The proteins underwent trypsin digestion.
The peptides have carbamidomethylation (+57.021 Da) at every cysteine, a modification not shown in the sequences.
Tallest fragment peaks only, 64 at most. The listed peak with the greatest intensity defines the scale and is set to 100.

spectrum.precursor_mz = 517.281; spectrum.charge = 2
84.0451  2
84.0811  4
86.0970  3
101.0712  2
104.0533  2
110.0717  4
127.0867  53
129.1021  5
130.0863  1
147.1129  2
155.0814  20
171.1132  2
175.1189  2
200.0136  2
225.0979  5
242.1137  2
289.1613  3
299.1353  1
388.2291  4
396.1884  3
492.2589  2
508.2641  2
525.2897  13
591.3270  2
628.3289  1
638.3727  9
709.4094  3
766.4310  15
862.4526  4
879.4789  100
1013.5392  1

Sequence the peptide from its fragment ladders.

Precursor m/z 517.281 at 2+ works out to 1032.547 Da neutral mass.

Starting from water plus a proton (19.018), the y series reads from the C-terminus:
y1 175.1189: +156.1011 = R
y ion 289.1613: +114.0424 = perhaps N, or G + G
y ion 388.2291: +99.0678 = V
y ion 525.2897: +137.0606 = H
y ion 638.3727: +113.0830 = L/I
y ion 709.4094: +71.0367 = A
y ion 766.4310: +57.0216 = G
y ion 879.4789: +113.0479 = P(+15.99)
From the last y ion to the whole peptide (MH+): 154.08 = possibly G + P (order not shown)

b-ion series, N-terminus onward, starting at 1.007 (a proton):
b2 155.0814: +154.0741 = possibly G + P (order not shown)
b ion 396.1884: +241.1070 = a gap of unknown composition

Partial sequence: <154.0741>P(+15.99)GALHV<114.0424>R. L is written for L/I.

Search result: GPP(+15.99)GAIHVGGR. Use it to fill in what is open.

154.0741 = GP (calculated 154.074)
114.0424 = GG (calculated 114.043)
Its calculated mass is 1032.546 Da, and the precursor gives 1032.547.

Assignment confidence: 0.90
Ion assignments:
* 879.48 = y9+
* 127.09 = a2+
* 155.08 = b2+
* 766.43 = y8+
* 525.29 = y5+
* 638.37 = y6+
* 388.23 = y4+
* 862.45 = y9-NH3+
* 110.07 = imm(H)
* 289.16 = y3+
* 709.41 = y7+
* 86.10 = imm(L/I)
* 396.19 = b5+
* 591.33 = internal P(+15.99)GAIHV
* 492.26 = internal P(+15.99)GAIH
* 242.11 = internal P(+15.99)GA
* 175.12 = y1+
* 508.26 = y5-NH3+